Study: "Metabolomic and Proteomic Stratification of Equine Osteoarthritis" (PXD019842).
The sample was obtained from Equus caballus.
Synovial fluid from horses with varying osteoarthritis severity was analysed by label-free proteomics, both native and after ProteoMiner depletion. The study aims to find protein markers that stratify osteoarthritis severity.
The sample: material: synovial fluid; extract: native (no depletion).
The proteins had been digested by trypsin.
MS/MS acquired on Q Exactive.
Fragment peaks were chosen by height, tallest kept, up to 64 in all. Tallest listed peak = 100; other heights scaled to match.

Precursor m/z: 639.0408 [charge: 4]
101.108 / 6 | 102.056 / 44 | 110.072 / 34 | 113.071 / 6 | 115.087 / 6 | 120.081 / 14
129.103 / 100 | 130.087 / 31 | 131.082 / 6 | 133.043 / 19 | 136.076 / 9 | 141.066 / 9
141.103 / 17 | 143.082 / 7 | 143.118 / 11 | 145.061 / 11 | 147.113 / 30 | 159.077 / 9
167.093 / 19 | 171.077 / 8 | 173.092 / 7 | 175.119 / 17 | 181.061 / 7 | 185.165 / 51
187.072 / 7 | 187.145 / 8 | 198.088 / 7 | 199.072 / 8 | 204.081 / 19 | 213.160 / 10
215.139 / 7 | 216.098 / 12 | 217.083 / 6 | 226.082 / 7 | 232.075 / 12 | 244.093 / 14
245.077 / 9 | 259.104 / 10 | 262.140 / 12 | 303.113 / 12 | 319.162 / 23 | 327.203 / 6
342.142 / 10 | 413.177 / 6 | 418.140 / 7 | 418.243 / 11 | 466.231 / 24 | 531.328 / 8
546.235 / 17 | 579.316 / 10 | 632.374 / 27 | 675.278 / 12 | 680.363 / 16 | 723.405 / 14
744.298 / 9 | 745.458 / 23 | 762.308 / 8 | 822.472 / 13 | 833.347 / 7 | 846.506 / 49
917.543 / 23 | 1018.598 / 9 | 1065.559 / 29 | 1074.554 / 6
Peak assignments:
  147.113 y1 +K
  262.140 y2 +D
  319.162 y3 +G
  466.231 y4 +F
  579.316 y5 +L
  680.363 y6 +T
  1074.554 y9 +SLH[+57.0215]
  546.235 b5
  675.278 b6 +E
  762.308 b7 +S
  833.347 b8 +A
  129.103 y1-H2O
  130.087 y1-NH3
  744.298 b7-H2O
  101.108 a1
  303.113 internal C[+57.0215]AA
  418.140 internal C[+57.0215]AAD
  102.056 imm. E
  110.072 imm. H
  120.081 imm. F
  133.043 imm. C(cam)
Peptide: KC[+57.0215]AADESAENC[+57.0215]DKSLH[+57.0215]TLFGDK
Conf.: moderate, 65%
Lower-ranked matches: nothing close